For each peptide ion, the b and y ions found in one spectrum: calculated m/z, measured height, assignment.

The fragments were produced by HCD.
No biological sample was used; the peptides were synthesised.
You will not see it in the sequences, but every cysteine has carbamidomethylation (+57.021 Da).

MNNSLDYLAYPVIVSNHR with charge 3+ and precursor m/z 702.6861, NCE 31
x 175.12 I 19 ion y1
x 246.09 I 14 ion b2
x 312.18 I 7 ion y2
x 360.13 I 3 ion b3
x 363.21 I 4 ion y6^2
x 426.22 I 5 ion y3
x 447.17 I 3 ion b4
x 461.27 I 28 ion y8^2
x 513.25 I 22 ion y4
x 542.80 I 4 ion y9^2
x 612.32 I 32 ion y5
x 675.28 I 3 ion b6
x 716.39 I 2 ion y12^2
x 725.41 I 40 ion y6
x 773.90 I 2 ion y13^2
x 824.47 I 14 ion y7
x 838.34 I 6 ion b7
x 921.53 I 100 ion y8
x 951.42 I 5 ion b8
x 1022.46 I 6 ion b9
x 1084.59 I 18 ion y9
x 1155.63 I 13 ion y10
x 1185.52 I 3 ion b10
x 1268.71 I 2 ion y11

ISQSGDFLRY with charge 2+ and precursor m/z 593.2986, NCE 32
x 182.08 I 3 ion y1
x 201.12 I 11 ion b2
x 329.18 I 1 ion b3
x 338.18 I 14 ion y2
x 385.70 I 1 ion y6^2
x 416.21 I 2 ion b4
x 429.21 I 1 ion y7^2
x 451.27 I 13 ion y3
x 493.24 I 2 ion y8^2
x 536.76 I 1 ion y9^2
x 598.33 I 33 ion y4
x 713.36 I 10 ion y5
x 735.33 I 1 ion b7
x 770.38 I 44 ion y6
x 857.42 I 100 ion y7
x 985.47 I 31 ion y8
x 1072.51 I 67 ion y9

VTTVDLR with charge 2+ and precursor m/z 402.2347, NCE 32
x 175.12 I 11 ion y1
x 201.12 I 16 ion b2
x 251.65 I 1 ion y4^2
x 288.20 I 100 ion y2
x 302.17 I 1 ion b3
x 302.18 I 1 ion y5^2
x 352.70 I 1 ion y6^2
x 401.24 I 1 ion b4
x 403.23 I 16 ion y3
x 502.30 I 14 ion y4
x 603.35 I 53 ion y5
x 704.39 I 31 ion y6

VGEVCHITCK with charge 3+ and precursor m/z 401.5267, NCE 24
x 147.11 I 4 ion y1
x 157.10 I 5 ion b2
x 286.14 I 3 ion b3
x 307.14 I 3 ion y2
x 329.67 I 2 ion y5^2
x 341.65 I 1 ion b6^2
x 408.19 I 6 ion y3
x 409.69 I 7 ion y6^2
x 459.22 I 12 ion y7^2
x 521.28 I 4 ion y4
x 523.74 I 10 ion y8^2
x 552.25 I 100 ion y9^2
x 658.33 I 5 ion y5
x 818.36 I 6 ion y6
x 917.43 I 2 ion y7

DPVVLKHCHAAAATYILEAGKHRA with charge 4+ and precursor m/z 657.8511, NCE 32
x 213.09 I 54 ion b2
x 246.16 I 13 ion y2
x 312.16 I 65 ion b3
x 320.19 I 27 ion y6^2
x 383.21 I 33 ion y3
x 384.71 I 25 ion y7^2
x 411.22 I 28 ion b4
x 441.25 I 35 ion y8^2
x 497.79 I 25 ion y9^2
x 560.64 I 13 ion y16^3
x 568.33 I 77 ion y5
x 629.85 I 55 ion y11^2
x 639.37 I 94 ion y6
x 650.33 I 23 ion b12^2
x 659.67 I 38 ion y18^3
x 685.85 I 22 ion b13^2
x 700.89 I 22 ion y13^2
x 702.37 I 27 ion y19^3
x 736.38 I 65 ion b14^2
x 740.06 I 42 ion y20^3
x 768.41 I 100 ion y7
x 771.92 I 20 ion y15^2
x 773.08 I 61 ion y21^3
x 806.11 I 24 ion y22^3
x 817.91 I 54 ion b15^2
x 874.45 I 54 ion b16^2
x 881.50 I 80 ion y8
x 920.47 I 19 ion y17^2
x 994.58 I 28 ion y9

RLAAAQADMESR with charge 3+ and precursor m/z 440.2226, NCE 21
x 175.12 I 2 ion y1
x 242.16 I 17 ion b5^2
x 261.62 I 11 ion y4^2
x 262.15 I 18 ion y2
x 306.18 I 36 ion b6^2
x 319.13 I 12 ion y5^2
x 341.23 I 10 ion b3
x 341.70 I 14 ion b7^2
x 354.65 I 5 ion y6^2
x 391.19 I 42 ion y3
x 399.22 I 7 ion b8^2
x 412.27 I 63 ion b4
x 483.30 I 97 ion b5
x 522.23 I 51 ion y4
x 637.26 I 100 ion y5
x 682.40 I 10 ion b7
x 708.30 I 91 ion y6
x 797.43 I 15 ion b8
x 836.36 I 4 ion y7

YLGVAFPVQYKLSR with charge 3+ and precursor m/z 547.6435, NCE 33
x 175.12 I 3 ion y1
x 252.17 I 1 ion y4^2
x 262.15 I 4 ion y2
x 277.15 I 27 ion b2
x 333.70 I 1 ion y5^2
x 334.18 I 20 ion b3
x 375.24 I 5 ion y3
x 397.73 I 4 ion y6^2
x 433.24 I 1 ion b4
x 447.26 I 6 ion y7^2
x 495.79 I 100 ion y8^2
x 503.33 I 6 ion y4
x 569.32 I 35 ion y9^2
x 604.84 I 16 ion y10^2
x 651.35 I 1 ion b6
x 654.38 I 2 ion y11^2
x 666.39 I 13 ion y5
x 682.89 I 15 ion y12^2
x 739.43 I 2 ion y13^2
x 794.45 I 17 ion y6
x 893.52 I 9 ion y7
x 975.53 I 1 ion b9
x 990.57 I 73 ion y8
x 1137.64 I 7 ion y9
x 1208.68 I 5 ion y10

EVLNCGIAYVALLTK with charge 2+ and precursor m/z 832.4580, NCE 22
x 147.11 I 12 ion y1
x 229.12 I 24 ion b2
x 248.16 I 33 ion y2
x 342.20 I 17 ion b3
x 361.24 I 48 ion y3
x 456.25 I 16 ion b4
x 474.33 I 17 ion y4
x 545.37 I 32 ion y5
x 604.84 I 5 ion y11^2
x 616.28 I 22 ion b5
x 644.43 I 25 ion y6
x 661.86 I 32 ion y12^2
x 673.30 I 4 ion b6
x 718.40 I 95 ion y13^2
x 786.38 I 19 ion b7
x 807.50 I 41 ion y7
x 857.42 I 10 ion b8
x 878.53 I 100 ion y8
x 991.62 I 15 ion y9
x 1048.64 I 69 ion y10
x 1119.55 I 13 ion b10
x 1190.59 I 5 ion b11
x 1208.67 I 45 ion y11
x 1303.67 I 12 ion b12
x 1322.71 I 44 ion y12
x 1416.76 I 5 ion b13
x 1435.80 I 13 ion y13

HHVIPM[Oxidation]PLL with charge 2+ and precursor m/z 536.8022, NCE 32
x 132.10 I 3 ion y1
x 244.14 I 3 ion b4^2
x 245.19 I 5 ion y2
x 275.13 I 18 ion b2
x 292.67 I 37 ion b5^2
x 342.24 I 21 ion y3
x 366.19 I 77 ion b6^2
x 374.19 I 15 ion b3
x 414.71 I 3 ion b7^2
x 471.25 I 1 ion b8^2
x 487.28 I 64 ion b4
x 584.33 I 5 ion b5
x 586.33 I 5 ion y5
x 731.37 I 100 ion b6
x 941.50 I 2 ion b8

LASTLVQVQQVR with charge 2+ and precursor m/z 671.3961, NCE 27
x 175.12 I 16 ion y1
x 185.13 I 29 ion b2
x 272.16 I 10 ion b3
x 274.19 I 13 ion y2
x 373.21 I 18 ion b4
x 379.22 I 3 ion y6^2
x 402.25 I 22 ion y3
x 428.75 I 5 ion y7^2
x 485.30 I 4 ion y8^2
x 486.29 I 20 ion b5
x 530.30 I 48 ion y4
x 535.82 I 3 ion y9^2
x 579.34 I 5 ion y10^2
x 585.36 I 8 ion b6
x 614.85 I 1 ion y11^2
x 629.37 I 44 ion y5
x 713.42 I 4 ion b7
x 757.43 I 100 ion y6
x 812.49 I 4 ion b8
x 856.50 I 95 ion y7
x 940.55 I 1 ion b9
x 969.58 I 24 ion y8
x 1068.60 I 1 ion b10
x 1070.63 I 10 ion y9
x 1157.66 I 16 ion y10
x 1167.67 I 1 ion b11
x 1228.70 I 3 ion y11

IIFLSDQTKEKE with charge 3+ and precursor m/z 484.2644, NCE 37
x 148.06 I 22 ion y1
x 227.18 I 48 ion b2
x 276.16 I 33 ion y2
x 374.24 I 5 ion b3
x 381.70 I 5 ion y6^2
x 405.20 I 14 ion y3
x 439.22 I 10 ion y7^2
x 482.73 I 34 ion y8^2
x 533.29 I 34 ion y4
x 539.27 I 19 ion y9^2
x 612.81 I 8 ion y10^2
x 634.34 I 33 ion y5
x 762.40 I 19 ion y6
x 877.43 I 22 ion y7
x 964.46 I 100 ion y8
x 1077.54 I 22 ion y9
x 1224.61 I 3 ion y10

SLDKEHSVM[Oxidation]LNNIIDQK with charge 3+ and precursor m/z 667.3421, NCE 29
x 147.11 I 35 ion y1
x 201.12 I 58 ion b2
x 275.17 I 100 ion y2
x 316.15 I 18 ion b3
x 355.68 I 20 ion b6^2
x 390.20 I 96 ion y3
x 399.19 I 41 ion b7^2
x 448.73 I 23 ion b8^2
x 503.28 I 74 ion y4
x 522.24 I 64 ion b9^2
x 552.79 I 9 ion y9^2
x 573.29 I 13 ion b5
x 578.79 I 17 ion b10^2
x 616.37 I 30 ion y5
x 635.81 I 32 ion b11^2
x 645.84 I 5 ion y11^2
x 692.83 I 86 ion b12^2
x 710.35 I 32 ion b6
x 714.37 I 14 ion y12^2
x 730.41 I 50 ion y6
x 749.37 I 51 ion b13^2
x 778.89 I 8 ion y13^2
x 797.38 I 28 ion b7
x 805.91 I 10 ion b14^2
x 842.94 I 19 ion y14^2
x 844.45 I 61 ion y7
x 863.43 I 28 ion b15^2
x 896.45 I 28 ion b8
x 900.45 I 84 ion y15^2
x 927.46 I 4 ion b16^2
x 957.54 I 46 ion y8
x 1043.48 I 11 ion b9
x 1104.57 I 34 ion y9
x 1156.57 I 6 ion b10
x 1203.64 I 5 ion y10
x 1270.61 I 5 ion b11
x 1290.67 I 6 ion y11

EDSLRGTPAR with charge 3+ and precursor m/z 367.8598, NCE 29
x 172.11 I 24 ion y3^2
x 175.12 I 62 ion y1
x 245.08 I 1 ion b2
x 246.16 I 27 ion y2
x 329.19 I 28 ion y6^2
x 343.21 I 100 ion y3
x 385.74 I 17 ion y7^2
x 429.25 I 75 ion y8^2
x 486.76 I 45 ion y9^2
x 501.28 I 16 ion y5
x 658.32 I 1 ion b6

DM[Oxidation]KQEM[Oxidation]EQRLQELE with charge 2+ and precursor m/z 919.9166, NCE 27
x 148.06 I 11 ion y1
x 261.14 I 13 ion y2
x 263.07 I 30 ion b2
x 390.19 I 6 ion y3
x 391.16 I 16 ion b3
x 518.25 I 14 ion y4
x 519.22 I 18 ion b4
x 604.76 I 3 ion b9^2
x 631.33 I 7 ion y5
x 648.27 I 16 ion b5
x 725.33 I 40 ion b11^2
x 787.43 I 23 ion y6
x 788.89 I 77 ion y12^2
x 789.85 I 94 ion b12^2
x 795.30 I 8 ion b6
x 846.39 I 100 ion b13^2
x 862.40 I 99 ion y13^2
x 915.49 I 30 ion y7
x 924.34 I 8 ion b7
x 1044.53 I 16 ion y8
x 1052.40 I 6 ion b8
x 1191.57 I 17 ion y9
x 1208.50 I 6 ion b9
x 1320.61 I 18 ion y10
x 1321.59 I 14 ion b10
x 1448.67 I 8 ion y11
x 1449.65 I 6 ion b11